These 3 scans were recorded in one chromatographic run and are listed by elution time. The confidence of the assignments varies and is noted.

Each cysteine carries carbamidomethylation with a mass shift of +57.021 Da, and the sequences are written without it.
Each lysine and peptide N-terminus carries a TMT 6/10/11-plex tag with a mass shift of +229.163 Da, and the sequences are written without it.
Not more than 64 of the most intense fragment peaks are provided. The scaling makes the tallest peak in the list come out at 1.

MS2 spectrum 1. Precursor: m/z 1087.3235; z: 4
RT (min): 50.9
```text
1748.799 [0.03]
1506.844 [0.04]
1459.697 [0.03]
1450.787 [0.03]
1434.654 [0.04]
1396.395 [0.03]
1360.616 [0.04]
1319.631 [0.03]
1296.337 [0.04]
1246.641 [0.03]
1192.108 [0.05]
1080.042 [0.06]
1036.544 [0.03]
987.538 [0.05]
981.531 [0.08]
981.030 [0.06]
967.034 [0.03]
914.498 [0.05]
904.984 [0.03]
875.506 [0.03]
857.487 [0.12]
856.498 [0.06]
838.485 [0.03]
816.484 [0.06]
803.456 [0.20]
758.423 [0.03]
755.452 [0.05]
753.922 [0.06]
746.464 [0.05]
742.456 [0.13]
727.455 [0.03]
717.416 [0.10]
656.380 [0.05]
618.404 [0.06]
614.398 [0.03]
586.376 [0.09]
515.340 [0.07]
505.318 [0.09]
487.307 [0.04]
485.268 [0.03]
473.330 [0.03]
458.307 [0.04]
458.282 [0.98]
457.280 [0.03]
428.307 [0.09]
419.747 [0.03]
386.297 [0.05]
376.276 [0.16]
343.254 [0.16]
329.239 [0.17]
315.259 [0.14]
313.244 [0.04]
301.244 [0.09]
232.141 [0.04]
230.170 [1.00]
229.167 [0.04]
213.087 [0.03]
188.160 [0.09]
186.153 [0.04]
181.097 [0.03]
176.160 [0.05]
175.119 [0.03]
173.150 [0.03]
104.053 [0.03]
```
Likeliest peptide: IDPTVTMMQVEEKPDVTYSDVGGCKEQIEK at M+3, 0.99
Calculated monoisotopic mass: 4342.2558 Da; Protein match: 26S proteasome regulatory subunit 7 (Psmc2, P46471); Taxon: Mus musculus
Fragment ions: 376.28: y1; 505.32: y2; 618.40: y3; 746.46: y4; 875.51: y5; 1506.84: y9; 753.92: y9(2+); 803.46: y10(2+); 1036.54: y14(2+); 1192.11: y17(2+); 343.25: b1; 458.28: b2; 656.38: b4; 755.45: b5; 856.50: b6; 987.54: b7; 1246.64: b9; 981.03: b13(2+); 487.31: y2-H2O; 857.49: y5-H2O; 838.49: b6-H2O; 315.26: a1; 727.46: a5; 213.09: DP internal; 104.05: imm. M; 230.17: cleaved tag; 981.53: b13(2+) iso1

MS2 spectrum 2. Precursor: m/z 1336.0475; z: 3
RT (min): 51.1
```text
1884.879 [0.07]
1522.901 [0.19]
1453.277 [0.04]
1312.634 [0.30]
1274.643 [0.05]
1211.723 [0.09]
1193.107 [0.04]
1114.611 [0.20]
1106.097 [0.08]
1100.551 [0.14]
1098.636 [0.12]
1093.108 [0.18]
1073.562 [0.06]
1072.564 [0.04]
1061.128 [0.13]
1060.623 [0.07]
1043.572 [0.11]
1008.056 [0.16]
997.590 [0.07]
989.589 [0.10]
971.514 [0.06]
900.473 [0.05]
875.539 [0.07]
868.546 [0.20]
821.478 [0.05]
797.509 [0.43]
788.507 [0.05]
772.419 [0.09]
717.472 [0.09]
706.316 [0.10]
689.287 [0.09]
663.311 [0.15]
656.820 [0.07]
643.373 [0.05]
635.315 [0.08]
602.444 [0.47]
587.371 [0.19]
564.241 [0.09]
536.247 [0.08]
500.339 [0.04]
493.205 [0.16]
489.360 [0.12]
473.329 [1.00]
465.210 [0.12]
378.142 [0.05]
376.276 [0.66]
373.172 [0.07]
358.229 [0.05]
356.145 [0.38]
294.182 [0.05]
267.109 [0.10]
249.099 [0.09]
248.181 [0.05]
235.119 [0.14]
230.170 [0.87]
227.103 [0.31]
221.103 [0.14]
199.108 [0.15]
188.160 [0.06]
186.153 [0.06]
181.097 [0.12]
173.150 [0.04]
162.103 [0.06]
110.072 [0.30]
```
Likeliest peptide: QREEQAEPDGTEVADKAAYLQNLNSADLLK at M+2, 0.90 or QREEQAEPDGTEVADKAAYLQN[+0.9840]LNSADLLK at M+1, 0.05
Calculated monoisotopic mass: 4003.1107 Da; Protein match: Myosin-1 (Myh1, Q5SX40); Taxon: Mus musculus
Fragment ions, taking the likeliest candidate: 376.28: y1; 489.36: y2; 602.44: y3; 717.47: y4; 788.51: y5; 875.54: y6; 989.59: y7; 1060.62: y15(2+); 358.23: b1; 643.37: b3; 772.42: b4; 900.47: b5; 971.51: b6; 1100.55: b7; 1312.63: b9; 656.82: b9(2+); 1884.88: b15; 1072.56: a7; 500.34: KAA internal; 230.17: cleaved tag; 1061.13: y15(2+) iso1; 1073.56: a7 iso1

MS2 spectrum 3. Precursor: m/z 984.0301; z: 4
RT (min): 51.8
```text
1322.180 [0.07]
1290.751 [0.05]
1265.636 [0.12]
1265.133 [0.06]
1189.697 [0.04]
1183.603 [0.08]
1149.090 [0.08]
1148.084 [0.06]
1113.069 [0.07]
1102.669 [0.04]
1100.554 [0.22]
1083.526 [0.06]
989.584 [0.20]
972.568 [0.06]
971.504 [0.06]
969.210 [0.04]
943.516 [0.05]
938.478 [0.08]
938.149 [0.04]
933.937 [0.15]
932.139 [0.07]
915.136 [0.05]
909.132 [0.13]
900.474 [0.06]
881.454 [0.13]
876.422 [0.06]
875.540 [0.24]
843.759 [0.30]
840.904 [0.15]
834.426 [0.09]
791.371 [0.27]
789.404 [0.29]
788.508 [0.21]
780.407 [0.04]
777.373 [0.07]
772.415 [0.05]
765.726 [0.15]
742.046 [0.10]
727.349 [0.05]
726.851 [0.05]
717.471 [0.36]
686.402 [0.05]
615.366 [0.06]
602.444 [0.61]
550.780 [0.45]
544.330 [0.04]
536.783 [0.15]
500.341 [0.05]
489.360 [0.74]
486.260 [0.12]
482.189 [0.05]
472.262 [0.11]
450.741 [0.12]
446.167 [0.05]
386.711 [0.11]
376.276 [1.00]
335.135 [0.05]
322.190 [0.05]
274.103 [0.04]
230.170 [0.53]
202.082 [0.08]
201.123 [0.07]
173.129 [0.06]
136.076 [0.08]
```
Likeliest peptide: no peptide assigned

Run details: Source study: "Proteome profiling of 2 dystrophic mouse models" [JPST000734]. Biological source: Mus musculus. Experimental condition: strain: C57BL/6 background; material: tibialis anterior muscle; health: mixed: healthy and Duchenne muscular dystrophy models; multiplexed genotypes: wild type, mdx, mdx52 (3 mice each); fraction: IEF fraction 28. Enzyme: trypsin. Instrument and fragmentation method: Q Exactive, HCD.